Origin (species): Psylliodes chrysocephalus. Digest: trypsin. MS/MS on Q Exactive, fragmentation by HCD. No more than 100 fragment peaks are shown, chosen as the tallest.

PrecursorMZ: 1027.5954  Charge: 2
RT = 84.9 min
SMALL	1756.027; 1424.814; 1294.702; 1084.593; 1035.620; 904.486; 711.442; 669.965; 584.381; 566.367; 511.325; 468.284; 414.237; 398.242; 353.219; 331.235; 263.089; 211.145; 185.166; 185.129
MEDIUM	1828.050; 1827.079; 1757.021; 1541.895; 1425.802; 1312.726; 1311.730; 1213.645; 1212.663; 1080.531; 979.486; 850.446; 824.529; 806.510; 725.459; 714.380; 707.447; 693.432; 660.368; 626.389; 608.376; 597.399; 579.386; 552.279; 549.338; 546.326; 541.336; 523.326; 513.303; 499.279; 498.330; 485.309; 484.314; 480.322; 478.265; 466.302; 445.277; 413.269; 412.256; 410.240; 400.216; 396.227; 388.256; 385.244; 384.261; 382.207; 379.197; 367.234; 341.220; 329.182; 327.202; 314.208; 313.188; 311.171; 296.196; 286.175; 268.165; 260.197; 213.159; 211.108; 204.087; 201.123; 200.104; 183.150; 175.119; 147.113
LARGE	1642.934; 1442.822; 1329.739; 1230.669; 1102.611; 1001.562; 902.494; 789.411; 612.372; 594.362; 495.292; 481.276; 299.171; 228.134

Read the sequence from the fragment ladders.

The precursor at m/z 1027.5954 with charge 2+ has a neutral mass of 2053.176 Da.

y ladder (C-terminus first), start = water + proton (19.018):
y1 147.113: +128.095 = K
y2 260.197: +113.084 = L/I
y3 331.235: +71.038 = A
y4 388.256: +57.021 = G
y5 445.277: +57.021 = G
y6 546.326: +101.049 = T
y7 660.368: +114.042 = N
y8 789.411: +129.043 = E
y9 902.494: +113.083 = L/I
y10 1001.562: +99.068 = V
y11 1102.611: +101.049 = T
y12 1230.669: +128.058 = Q
y13 1329.739: +99.070 = V
y14 1442.822: +113.083 = L/I
y15 1541.895: +99.073 = V
y16 1642.934: +101.039 = T
y17 1756.027: +113.093 = L/I
Difference between MH+ and the last y ion: 298.16 = a gap, not read here

Reading from the N-terminal end, the b series starts at a proton (1.007):
b2 228.134: +227.127 = perhaps A + R, or L/I + N, or Q + V (order unknown)
b3 299.171: +71.037 = A
b4 412.256: +113.085 = L/I
b5 513.303: +101.047 = T
b6 612.372: +99.069 = V
b7 725.459: +113.087 = L/I
b8 824.529: +99.070 = V

The steps fix (227.127 Da)ALTVLVQTVLENTGGALK, where a mass stands for residues that they leave open. L = Leu or Ile.

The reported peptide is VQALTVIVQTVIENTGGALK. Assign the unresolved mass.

The gap of 227.127 is VQ, calculated 227.127.
Peptide mass: 2053.178 Da (calculated).

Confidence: firm
Labelled peaks: 147.113 y1 +K | 260.197 y2 +L | 331.235 y3 +A | 388.256 y4 +G | 445.277 y5 +G | 546.326 y6 +T | 660.368 y7 +N | 789.411 y8 +E | 902.494 y9 +I | 1001.562 y10 +V | 1102.611 y11 +T | 1230.669 y12 +Q | 1329.739 y13 +V | 1442.822 y14 +I | 1541.895 y15 +V | 1642.934 y16 +T | 1756.027 y17 +L | 228.134 b2 +VQ | 299.171 b3 +A | 412.256 b4 +L | 513.303 b5 +T | 612.372 b6 +V | 725.459 b7 +I | 824.529 b8 +V | 314.208 y3-NH3 | 1084.593 y11-H2O | 1212.663 y12-H2O | 1213.645 y12-NH3 | 1311.730 y13-H2O | 1424.814 y14-H2O | 1425.802 y14-NH3 | 211.108 b2-NH3 | 495.292 b5-H2O | 594.362 b6-H2O | 707.447 b7-H2O | 806.510 b8-H2O | 1035.620 b10-H2O | 384.261 a4 | 485.309 a5 | 584.381 a6 | 185.129 internal AL | 185.166 internal VI-CO | 200.104 internal QA | 201.123 internal TV | 213.159 internal VI | 268.165 internal ALT-H2O | 286.175 internal ALT | 311.171 internal VQT-H2O | 313.188 internal QAL | 329.182 internal VQT | 341.220 internal IVQ | 385.244 internal ALTV | 414.237 internal QALT | 1312.726 y13-H2O isotope | 1757.021 y17 isotope